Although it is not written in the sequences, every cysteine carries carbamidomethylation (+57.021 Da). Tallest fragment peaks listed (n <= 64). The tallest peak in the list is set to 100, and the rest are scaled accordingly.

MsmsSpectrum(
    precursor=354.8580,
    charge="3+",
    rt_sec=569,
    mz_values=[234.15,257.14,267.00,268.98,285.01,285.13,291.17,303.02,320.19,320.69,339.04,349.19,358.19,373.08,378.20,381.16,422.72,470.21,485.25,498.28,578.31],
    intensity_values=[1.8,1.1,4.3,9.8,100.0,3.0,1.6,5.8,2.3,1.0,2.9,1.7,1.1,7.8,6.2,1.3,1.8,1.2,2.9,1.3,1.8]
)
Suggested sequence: K[+72.0211]FHTVSGSK
Probability: 40%
Could also be: something unlisted, 60%
Measured neutral mass: 1061.552 Da
What each peak is: 234.15 (y2), 291.17 (y3), 378.20 (y4), 578.31 (y6), 358.19 (y7²⁺), 485.25 (b3), 422.72 (y8-H2O²⁺), 349.19 (precursor-NH3³⁺)

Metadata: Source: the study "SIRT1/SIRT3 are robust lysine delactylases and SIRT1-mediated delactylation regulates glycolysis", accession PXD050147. The sample analysed here came from Homo sapiens. Experimental condition: strain: HepG2; material: cells; health: hepatoblastoma; genotype: SIRT1 knockout; extract: lysine lactylation peptide enrichment (pan anti-Kla). Enzyme used for proteolysis: trypsin. Fragment spectra were generated by HCD and measured on Q Exactive HF.